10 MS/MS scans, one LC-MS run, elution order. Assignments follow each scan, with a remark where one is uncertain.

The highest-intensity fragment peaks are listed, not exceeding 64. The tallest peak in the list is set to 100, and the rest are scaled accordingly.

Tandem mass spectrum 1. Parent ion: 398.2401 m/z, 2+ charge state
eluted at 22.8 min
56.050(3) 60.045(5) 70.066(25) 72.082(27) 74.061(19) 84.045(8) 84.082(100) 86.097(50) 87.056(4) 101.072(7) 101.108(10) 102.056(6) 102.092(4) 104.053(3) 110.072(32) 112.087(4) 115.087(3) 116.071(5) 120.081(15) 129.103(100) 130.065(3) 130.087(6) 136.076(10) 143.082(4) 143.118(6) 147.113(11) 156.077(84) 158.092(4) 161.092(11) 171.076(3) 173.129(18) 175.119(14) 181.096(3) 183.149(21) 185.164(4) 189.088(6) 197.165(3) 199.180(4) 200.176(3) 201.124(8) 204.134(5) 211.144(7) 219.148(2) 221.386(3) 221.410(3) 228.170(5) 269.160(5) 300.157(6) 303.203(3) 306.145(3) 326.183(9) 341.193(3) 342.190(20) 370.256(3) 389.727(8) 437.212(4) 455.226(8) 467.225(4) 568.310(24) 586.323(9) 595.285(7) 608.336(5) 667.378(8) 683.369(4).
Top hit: KSTKFGK [0.90]
Fragment matches:
imm(S)	60.05
imm(T)	74.06
imm(K-NH3)	84.08
a1	101.11
imm(F)	120.08
y1-H2O	129.10
y1-NH3	130.09
y1	147.11
y2	204.13
b3-NH3	300.16
parent-NH3^2+	389.73
y6	667.38

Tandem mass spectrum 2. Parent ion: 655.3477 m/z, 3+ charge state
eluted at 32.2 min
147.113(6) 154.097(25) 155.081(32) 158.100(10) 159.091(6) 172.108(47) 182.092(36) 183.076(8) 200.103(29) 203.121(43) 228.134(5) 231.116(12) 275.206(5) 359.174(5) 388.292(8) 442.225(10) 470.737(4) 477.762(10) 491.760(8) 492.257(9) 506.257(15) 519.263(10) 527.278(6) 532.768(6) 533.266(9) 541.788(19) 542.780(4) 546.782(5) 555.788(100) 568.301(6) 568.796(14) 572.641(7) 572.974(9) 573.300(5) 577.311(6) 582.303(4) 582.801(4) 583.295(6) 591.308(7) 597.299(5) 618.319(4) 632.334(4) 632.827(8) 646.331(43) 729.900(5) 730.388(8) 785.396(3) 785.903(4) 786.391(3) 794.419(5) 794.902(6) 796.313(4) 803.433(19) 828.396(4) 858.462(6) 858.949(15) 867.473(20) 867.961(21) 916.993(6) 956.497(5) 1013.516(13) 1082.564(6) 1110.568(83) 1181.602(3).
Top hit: MRGPHIIQLDTPLSASEV [0.25] or LKDPSLEAQVYGNMGITK [0.20]
Fragment matches for the first candidate:
b4	442.23
y8-H2O	785.40
y17^2+	916.99
y10-H2O	1013.52

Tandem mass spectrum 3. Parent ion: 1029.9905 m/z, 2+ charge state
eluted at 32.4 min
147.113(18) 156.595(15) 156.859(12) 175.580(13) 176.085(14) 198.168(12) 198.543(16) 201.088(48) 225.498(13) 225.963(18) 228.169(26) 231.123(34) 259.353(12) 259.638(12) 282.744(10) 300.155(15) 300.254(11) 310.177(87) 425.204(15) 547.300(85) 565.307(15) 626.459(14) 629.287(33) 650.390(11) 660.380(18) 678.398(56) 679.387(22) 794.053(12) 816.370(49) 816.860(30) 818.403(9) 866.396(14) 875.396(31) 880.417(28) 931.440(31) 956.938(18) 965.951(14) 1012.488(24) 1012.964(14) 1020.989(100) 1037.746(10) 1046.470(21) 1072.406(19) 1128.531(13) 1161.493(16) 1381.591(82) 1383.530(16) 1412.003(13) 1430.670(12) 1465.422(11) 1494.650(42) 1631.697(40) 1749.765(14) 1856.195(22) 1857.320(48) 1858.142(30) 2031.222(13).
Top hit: EAVKHIGYDDSSKGFDYK [0.99]
Fragment matches:
y1	147.11
b2	201.09
internal VK	228.17
b3	300.16
y2	310.18
y3	425.20
b5-H2O	547.30
b5	565.31
y5	629.29
b6-H2O	660.38
b6	678.40
y14^2+	816.37
b16-H2O^2+	866.40
b16^2+	875.40
y15^2+	880.42
y8	931.44
b17^2+	956.94
parent-H2O^2+	1020.99
y9	1046.47
b10	1128.53
y10	1161.49
y12	1381.59
b13	1430.67
y13	1494.65

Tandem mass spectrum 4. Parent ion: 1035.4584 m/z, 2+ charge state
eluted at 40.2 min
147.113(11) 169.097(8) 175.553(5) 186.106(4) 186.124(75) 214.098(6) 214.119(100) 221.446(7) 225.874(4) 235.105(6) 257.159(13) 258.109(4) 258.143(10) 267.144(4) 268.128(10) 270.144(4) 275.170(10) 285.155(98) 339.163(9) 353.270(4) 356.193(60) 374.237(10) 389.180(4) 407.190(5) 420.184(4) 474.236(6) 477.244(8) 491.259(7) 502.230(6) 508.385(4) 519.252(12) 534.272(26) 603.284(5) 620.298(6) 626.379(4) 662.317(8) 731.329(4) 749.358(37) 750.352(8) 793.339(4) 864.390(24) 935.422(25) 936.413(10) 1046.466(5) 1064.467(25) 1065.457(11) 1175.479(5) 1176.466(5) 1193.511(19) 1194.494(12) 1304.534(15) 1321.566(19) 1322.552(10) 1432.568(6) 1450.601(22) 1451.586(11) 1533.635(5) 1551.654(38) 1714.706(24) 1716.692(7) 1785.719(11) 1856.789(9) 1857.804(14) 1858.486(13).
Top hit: NVAAYTEQEEADSQGCVQK [0.99]
Fragment matches:
y1	147.11
a2	186.12
b2	214.12
internal AY	235.11
a3	257.16
internal EQ	258.11
y2-NH3	258.14
b3-H2O	267.14
b3-NH3	268.13
y2	275.17
b3	285.16
b4-NH3	339.16
b4	356.19
y3	374.24
internal AAYT	407.19
y4	477.24
a5	491.26
b5-NH3	502.23
b5	519.25
y5	534.27
b6-NH3	603.28
b6	620.30
y6	662.32
b7-H2O	731.33
b7	749.36
y8	864.39
y9	935.42
y10-H2O	1046.47
y10	1064.47
y11-H2O	1175.48
y11-NH3	1176.47
y11	1193.51
b12-NH3	1304.53
b12	1321.57
y13	1450.60
y14-H2O	1533.64
y14	1551.65
y15	1714.71
y17	1856.79
y17 13C	1857.80

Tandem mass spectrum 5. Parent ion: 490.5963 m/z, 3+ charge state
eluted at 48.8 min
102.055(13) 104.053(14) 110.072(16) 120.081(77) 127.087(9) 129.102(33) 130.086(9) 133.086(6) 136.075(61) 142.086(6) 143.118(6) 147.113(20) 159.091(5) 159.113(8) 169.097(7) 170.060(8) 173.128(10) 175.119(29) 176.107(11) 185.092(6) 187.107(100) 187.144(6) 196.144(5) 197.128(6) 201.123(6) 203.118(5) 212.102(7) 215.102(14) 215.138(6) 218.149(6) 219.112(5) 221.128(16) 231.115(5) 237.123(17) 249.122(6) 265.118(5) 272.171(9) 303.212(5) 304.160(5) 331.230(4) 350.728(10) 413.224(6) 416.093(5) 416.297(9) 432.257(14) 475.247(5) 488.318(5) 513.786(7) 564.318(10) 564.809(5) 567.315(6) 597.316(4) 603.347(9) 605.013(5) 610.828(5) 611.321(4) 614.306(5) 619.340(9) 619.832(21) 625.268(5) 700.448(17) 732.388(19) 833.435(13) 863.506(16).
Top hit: DVQTYYGQVLKR [0.99]
Fragment matches:
imm(Y)	136.08
y1	175.12
a2	187.11
b2	215.10
y2	303.21
y6^2+	350.73
y3	416.30
y7^2+	432.26
y8^2+	513.79
y9^2+	564.32
y10-H2O^2+	619.34
y10-NH3^2+	619.83
y6	700.45
y7	863.51
Likely also present: FTEDSLLR/2 at m/z 490.76, with b2 249.12, y4 488.32, y5 603.35, y6 732.39, y7 833.44

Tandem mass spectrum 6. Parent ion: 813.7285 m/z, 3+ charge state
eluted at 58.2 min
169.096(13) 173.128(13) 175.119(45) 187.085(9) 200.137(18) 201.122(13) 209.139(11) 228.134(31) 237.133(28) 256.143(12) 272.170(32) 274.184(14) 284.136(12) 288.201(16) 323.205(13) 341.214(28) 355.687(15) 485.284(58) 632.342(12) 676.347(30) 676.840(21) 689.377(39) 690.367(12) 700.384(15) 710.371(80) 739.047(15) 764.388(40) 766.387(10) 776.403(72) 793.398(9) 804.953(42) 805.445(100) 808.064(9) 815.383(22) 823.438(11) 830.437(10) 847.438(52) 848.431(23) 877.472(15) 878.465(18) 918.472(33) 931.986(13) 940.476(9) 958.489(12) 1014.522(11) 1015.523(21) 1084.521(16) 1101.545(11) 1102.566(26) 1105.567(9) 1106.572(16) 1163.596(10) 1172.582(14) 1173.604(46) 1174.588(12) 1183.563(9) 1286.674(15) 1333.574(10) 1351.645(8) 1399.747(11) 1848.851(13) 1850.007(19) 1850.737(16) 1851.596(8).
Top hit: AWAAEHGAGPQAEGPWLPGFHPR [0.60]
Fragment matches:
y1	175.12
y2	272.17
y6^2+	355.69
y6	710.37
parent-NH3^3+	808.06
y7	823.44
b21^2+	1084.52
y9	1106.57
y10	1163.60
b14	1333.57
Likely also present: QVLIASHLPSYELR/2 at m/z 813.45, with b2 228.13, y2 288.20, b3 341.21, y6 764.39, y7 877.47, y8 1014.52

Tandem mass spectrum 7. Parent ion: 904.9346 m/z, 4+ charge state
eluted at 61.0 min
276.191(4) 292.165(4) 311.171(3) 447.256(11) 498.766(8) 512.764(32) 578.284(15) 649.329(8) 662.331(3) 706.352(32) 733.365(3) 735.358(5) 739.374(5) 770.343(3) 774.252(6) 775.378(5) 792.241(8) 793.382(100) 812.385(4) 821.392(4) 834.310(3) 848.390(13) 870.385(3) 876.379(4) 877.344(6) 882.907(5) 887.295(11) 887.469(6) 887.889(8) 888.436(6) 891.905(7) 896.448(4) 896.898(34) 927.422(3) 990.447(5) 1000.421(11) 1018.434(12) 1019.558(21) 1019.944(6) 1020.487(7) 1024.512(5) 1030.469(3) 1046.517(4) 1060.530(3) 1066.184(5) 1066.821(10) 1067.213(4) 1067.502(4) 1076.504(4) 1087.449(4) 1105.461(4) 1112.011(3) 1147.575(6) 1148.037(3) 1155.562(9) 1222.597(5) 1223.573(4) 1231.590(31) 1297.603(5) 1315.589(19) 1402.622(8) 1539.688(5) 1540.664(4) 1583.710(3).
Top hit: (+42.01)-SYKPNLAAHMPAAALNAAGSVHSPSTSMATSSQYR [0.90]
Fragment matches:
internal PAAA	311.17
b9^2+	512.76
b10^2+	578.28
b12^2+	662.33
b14^2+	733.37
y14^2+	770.34
y7	812.39
y25^3+	821.39
y17-H2O^2+	882.91
b8	887.47
y17^2+	891.91
y18^2+	927.42
b9	1024.51
y9	1030.47
y32^3+	1066.18
y21-H2O^2+	1067.50
y21^2+	1076.50
y22^2+	1112.01
b10	1155.56
y25-H2O^2+	1222.60
y25^2+	1231.59
y12	1315.59
y13	1402.62
y14	1539.69

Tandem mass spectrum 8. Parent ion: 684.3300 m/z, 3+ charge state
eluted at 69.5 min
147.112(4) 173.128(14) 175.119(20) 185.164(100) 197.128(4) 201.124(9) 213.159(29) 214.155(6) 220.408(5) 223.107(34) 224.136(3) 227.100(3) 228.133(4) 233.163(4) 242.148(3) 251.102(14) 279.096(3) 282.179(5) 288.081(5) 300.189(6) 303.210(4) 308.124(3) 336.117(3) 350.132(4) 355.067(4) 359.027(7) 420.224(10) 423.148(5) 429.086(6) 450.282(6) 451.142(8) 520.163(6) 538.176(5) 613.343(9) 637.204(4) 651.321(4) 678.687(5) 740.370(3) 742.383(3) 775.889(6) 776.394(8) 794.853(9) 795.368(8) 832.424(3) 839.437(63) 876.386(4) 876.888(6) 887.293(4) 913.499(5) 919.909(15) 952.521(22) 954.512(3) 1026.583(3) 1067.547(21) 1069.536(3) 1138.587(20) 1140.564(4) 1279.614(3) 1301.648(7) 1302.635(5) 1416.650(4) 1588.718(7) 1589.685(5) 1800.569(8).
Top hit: VISYGDDYADLPEYFKR [0.99]
Fragment matches:
internal IS-CO	173.13
y1	175.12
a2	185.16
internal IS	201.12
b2	213.16
internal SY-CO	223.11
internal PE	227.10
internal SY	251.10
internal DY	279.10
b3-H2O	282.18
internal GDD	288.08
b3	300.19
y2	303.21
internal SYG	308.12
internal YGD	336.12
internal DYA	350.13
y6^2+	420.22
internal SYGD	423.15
y3	450.28
internal YGDD	451.14
y4	613.34
y10^2+	651.32
y5	742.38
y13^2+	794.85
y6	839.44
y14^2+	876.39
y14^2+ 13C	876.89
y15^2+	919.91
y7	952.52
y8	1067.55
y9	1138.59
y10	1301.65
y13	1588.72

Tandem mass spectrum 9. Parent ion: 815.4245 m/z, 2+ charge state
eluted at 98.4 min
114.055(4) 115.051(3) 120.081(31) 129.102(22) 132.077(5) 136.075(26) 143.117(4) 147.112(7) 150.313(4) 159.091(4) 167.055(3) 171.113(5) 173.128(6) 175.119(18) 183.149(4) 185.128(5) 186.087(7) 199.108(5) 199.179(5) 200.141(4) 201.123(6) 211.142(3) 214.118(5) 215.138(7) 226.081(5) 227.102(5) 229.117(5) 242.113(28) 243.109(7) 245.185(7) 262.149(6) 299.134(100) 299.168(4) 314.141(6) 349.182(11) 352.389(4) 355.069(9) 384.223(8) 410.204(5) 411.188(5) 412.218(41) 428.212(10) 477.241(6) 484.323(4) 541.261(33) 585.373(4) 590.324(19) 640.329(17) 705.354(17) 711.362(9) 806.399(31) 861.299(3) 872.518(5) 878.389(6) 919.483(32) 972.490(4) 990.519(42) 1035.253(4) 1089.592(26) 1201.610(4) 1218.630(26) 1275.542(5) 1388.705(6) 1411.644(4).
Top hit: (+42.01)-AQGLEVALTDLQSSR [0.99]
Fragment matches:
b1	114.06
internal GL-CO	143.12
internal GL	171.11
y1	175.12
internal AL	185.13
internal QG	186.09
internal EV-CO	201.12
a2	214.12
internal LT	215.14
internal EV	229.12
b2	242.11
y2	262.15
b3	299.13
internal QGL	299.17
y3	349.18
a4	384.22
b4	412.22
internal QGLE	428.21
y4	477.24
b5	541.26
y5	590.32
b6	640.33
y6	705.35
b7	711.36
y7	806.40
y8	919.48
y9	990.52
y10	1089.59
y11-NH3	1201.61
y11	1218.63

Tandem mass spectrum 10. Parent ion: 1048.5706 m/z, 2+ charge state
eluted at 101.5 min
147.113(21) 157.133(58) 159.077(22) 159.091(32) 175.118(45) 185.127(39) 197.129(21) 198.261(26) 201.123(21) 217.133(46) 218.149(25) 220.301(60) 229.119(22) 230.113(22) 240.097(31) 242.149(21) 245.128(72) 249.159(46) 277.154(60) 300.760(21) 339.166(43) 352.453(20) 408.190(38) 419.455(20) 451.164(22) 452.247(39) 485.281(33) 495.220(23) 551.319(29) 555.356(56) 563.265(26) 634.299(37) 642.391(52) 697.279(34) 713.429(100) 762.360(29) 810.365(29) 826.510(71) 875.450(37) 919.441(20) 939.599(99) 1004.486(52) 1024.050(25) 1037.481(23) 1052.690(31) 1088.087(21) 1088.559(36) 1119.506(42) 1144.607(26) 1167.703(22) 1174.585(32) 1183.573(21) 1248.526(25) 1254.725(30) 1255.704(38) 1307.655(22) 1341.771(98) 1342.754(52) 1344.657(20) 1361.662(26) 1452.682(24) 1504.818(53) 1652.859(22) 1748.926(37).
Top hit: LYAPFYSSDILIASPLGLR [0.99]
Fragment matches:
y1	175.12
a2	249.16
b2	277.15
internal PFY	408.19
internal PFYS	495.22
y5	555.36
y6	642.39
internal PFYSSD	697.28
y7	713.43
y8	826.51
y9	939.60
y10	1052.69
y11	1167.70
y12	1254.73
y13	1341.77
y14	1504.82
y16	1748.93

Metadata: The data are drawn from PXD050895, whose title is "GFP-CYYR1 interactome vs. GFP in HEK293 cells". Sampled organism(s): Homo sapiens. The sample: strain: HEK293; material: cell lysate; extract: GFP-Trap affinity pull-down. Protein digestion was performed with trypsin. The instrument in this experiment was Q Exactive HF-X; ions were fragmented by HCD.